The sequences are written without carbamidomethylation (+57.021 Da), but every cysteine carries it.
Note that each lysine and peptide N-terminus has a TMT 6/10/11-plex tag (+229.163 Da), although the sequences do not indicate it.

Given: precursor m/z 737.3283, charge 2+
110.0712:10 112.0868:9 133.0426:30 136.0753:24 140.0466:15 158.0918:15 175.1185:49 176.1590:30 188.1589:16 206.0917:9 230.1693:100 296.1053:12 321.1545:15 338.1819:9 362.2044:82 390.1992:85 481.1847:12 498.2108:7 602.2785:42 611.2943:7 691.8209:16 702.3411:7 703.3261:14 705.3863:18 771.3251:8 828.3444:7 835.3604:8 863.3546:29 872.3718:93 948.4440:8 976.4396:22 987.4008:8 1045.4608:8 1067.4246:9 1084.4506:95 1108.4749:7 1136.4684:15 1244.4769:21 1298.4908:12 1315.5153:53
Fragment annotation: 175.1185: y1+ +R, 338.1819: y2+ +Y, 498.2108: y3+ +C, 611.2943: y4+ +L, 771.3251: y5+ +C, 872.3718: y6+ +T, 987.4008: y7+ +D, 1084.4506: y8+ +P, 390.1992: b1+ +C, 602.2785: b3+ +PD, 703.3261: b4+ +T, 863.3546: b5+ +C, 976.4396: b6+ +L, 1136.4684: b7+ +C, 158.0918: y1-NH3+, 321.1545: y2-NH3+, 481.1847: y3-NH3+, 1067.4246: y8-NH3+, 362.2044: a1+, 835.3604: a5+, 948.4440: a6+, 1108.4749: a7+, 112.0868: immonium R-NH3, 133.0426: immonium C(cam), 136.0753: immonium Y, 230.1693: cleaved tag
Sequence: CPDTCLCYR
Posterior probability: 99%
Other possibilities: none
Monoisotopic mass: 1472.6413 Da
Cleavages seen: 8 of 8
Species: Nematostella vectensis
Peptide ends: one end was not made by the enzyme

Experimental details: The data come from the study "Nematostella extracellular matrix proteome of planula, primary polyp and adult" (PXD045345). The sample material stems from Nematostella vectensis. Conditions of this sample: material: decellularized mesoglea (extracellular matrix). Proteolytic enzyme: trypsin. Mass spectrometer: Q Exactive.